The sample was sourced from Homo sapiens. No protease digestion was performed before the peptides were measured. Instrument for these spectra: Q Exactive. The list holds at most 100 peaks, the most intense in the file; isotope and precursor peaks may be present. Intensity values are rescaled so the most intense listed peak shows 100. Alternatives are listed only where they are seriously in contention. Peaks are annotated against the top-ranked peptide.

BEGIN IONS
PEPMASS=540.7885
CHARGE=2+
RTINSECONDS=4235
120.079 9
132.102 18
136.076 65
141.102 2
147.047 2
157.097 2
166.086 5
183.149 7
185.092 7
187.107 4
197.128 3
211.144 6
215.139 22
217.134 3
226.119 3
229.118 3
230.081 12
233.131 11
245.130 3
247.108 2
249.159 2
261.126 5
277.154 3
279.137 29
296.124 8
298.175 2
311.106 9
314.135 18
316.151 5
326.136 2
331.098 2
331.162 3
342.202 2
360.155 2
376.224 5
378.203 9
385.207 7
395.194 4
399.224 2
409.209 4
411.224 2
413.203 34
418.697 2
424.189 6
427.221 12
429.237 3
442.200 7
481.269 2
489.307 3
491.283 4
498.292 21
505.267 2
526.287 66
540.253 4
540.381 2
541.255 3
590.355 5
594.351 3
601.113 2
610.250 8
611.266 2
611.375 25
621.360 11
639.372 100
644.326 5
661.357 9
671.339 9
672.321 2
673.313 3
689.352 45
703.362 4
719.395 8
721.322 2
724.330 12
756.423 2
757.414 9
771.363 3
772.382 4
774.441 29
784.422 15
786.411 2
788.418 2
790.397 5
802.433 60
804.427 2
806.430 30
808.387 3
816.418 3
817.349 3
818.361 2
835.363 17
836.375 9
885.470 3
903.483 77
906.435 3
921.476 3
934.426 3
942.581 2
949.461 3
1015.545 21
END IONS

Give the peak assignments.
  132.102 y1
  279.137 y2
  442.200 y3
  211.144 b2
  298.175 b3
  427.221 b4
  526.287 b5
  639.372 b6
  802.433 b7
  949.461 b8
  215.139 y2-CH4SO
  261.126 y2-H2O
  378.203 y3-CH4SO
  424.189 y3-H2O
  491.283 y4-CH4SO
  590.355 y5-CH4SO
  719.395 y6-CH4SO
  806.430 y7-CH4SO
  903.483 y8-CH4SO
  409.209 b4-H2O
  621.360 b6-H2O
  784.422 b7-H2O
  885.470 b8-CH4SO
  183.149 a2
  399.224 a4
  498.292 a5
  611.375 a6
  774.441 a7
  921.476 a8
  296.124 internal PSE-H2O
  314.135 internal PSE
  316.151 internal SEV
  342.202 internal EVL
  376.224 internal VLY
  413.203 internal PSEV
  429.237 internal SEVL
  505.267 internal EVLY
  689.352 internal PSEVLY
  136.076 immonium Y

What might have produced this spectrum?
LPSEVLYM[Oxidation]L
Assignment confidence: almost certain, 99%

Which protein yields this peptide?
Patatin-like phospholipase domain-containing protein 6 (PNPLA6, Q8IY17), residues 182 to 190 (not unique: other genes encoding it, 1).

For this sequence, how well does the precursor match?
Against the calculated m/z of 540.7859, the error is +4.8 ppm.